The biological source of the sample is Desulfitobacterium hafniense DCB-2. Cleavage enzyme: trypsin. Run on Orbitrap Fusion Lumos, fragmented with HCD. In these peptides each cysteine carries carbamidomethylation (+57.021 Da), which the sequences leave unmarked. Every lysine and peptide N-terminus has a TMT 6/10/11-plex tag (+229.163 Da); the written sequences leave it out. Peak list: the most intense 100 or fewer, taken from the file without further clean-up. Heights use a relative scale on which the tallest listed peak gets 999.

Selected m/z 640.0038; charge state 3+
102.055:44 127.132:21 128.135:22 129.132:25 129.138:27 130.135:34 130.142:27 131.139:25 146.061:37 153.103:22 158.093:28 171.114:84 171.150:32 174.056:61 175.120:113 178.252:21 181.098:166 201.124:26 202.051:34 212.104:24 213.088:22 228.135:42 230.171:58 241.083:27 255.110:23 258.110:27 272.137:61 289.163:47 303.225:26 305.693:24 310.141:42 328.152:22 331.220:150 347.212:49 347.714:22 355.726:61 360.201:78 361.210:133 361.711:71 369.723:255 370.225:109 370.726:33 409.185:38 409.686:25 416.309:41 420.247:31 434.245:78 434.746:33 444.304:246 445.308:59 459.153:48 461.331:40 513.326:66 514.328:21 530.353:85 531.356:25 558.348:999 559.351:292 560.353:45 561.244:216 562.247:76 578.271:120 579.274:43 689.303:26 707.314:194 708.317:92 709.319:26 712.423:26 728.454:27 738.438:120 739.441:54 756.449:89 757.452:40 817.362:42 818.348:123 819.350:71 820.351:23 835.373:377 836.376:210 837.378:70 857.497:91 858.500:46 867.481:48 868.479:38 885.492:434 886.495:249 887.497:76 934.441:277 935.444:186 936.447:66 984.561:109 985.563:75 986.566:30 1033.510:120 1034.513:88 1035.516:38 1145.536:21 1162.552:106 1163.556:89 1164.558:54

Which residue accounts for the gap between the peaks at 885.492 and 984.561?
Gap 99.069: valine (V), residue mass 99.068.

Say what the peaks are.
E immonium: 102.055
reporter ion: 127.132
reporter ion: 128.135
reporter ion: 129.132
reporter ion: 129.138
reporter ion: 130.135
reporter ion: 130.142
reporter ion: 131.139
y1-NH3+: 158.093
y1+: 175.120
internal NP: 212.104
internal LN: 228.135
intact tag: 230.171
internal QE: 258.110
y2-NH3+: 272.137
y2+: 289.163
a1+: 303.225
internal PTE-H2O: 310.141
internal PTE: 328.152
b1+: 331.220
y3+: 360.201
y6-H2O++: 409.185
y6-H2O++ isotope: 409.686
a2+: 416.309
b2+: 444.304
b2+ isotope: 445.308
a3+: 530.353
a3+ isotope: 531.356
b3+: 558.348
b3+ isotope: 559.351
b3+ 2nd isotope: 560.353
y4-NH3+: 561.244
y4-NH3+ isotope: 562.247
y4+: 578.271
y4+ isotope: 579.274
y5-H2O+: 689.303
y5+: 707.314
y5+ isotope: 708.317
y5+ 2nd isotope: 709.319
a5+: 728.454
b5-H2O+: 738.438
b5-H2O+ isotope: 739.441
b5+: 756.449
b5+ isotope: 757.452
y6-H2O+: 817.362
y6-NH3+: 818.348
y6-NH3+ isotope: 819.350
y6-NH3+ 2nd isotope: 820.351
y6+: 835.373
y6+ isotope: 836.376
y6+ 2nd isotope: 837.378
a6+: 857.497
a6+ isotope: 858.500
b6-H2O+: 867.481
b6-H2O+ isotope: 868.479
b6+: 885.492
b6+ isotope: 886.495
b6+ 2nd isotope: 887.497
y7+: 934.441
y7+ isotope: 935.444
y7+ 2nd isotope: 936.447
b7+: 984.561
b7+ isotope: 985.563
b7+ 2nd isotope: 986.566
y8+: 1033.510
y8+ isotope: 1034.513
y8+ 2nd isotope: 1035.516
y9-NH3+: 1145.536
y9+: 1162.552
y9+ isotope: 1163.556
y9+ 2nd isotope: 1164.558

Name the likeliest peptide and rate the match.
TLNPTEVVQEW(diox)ANR (0.90)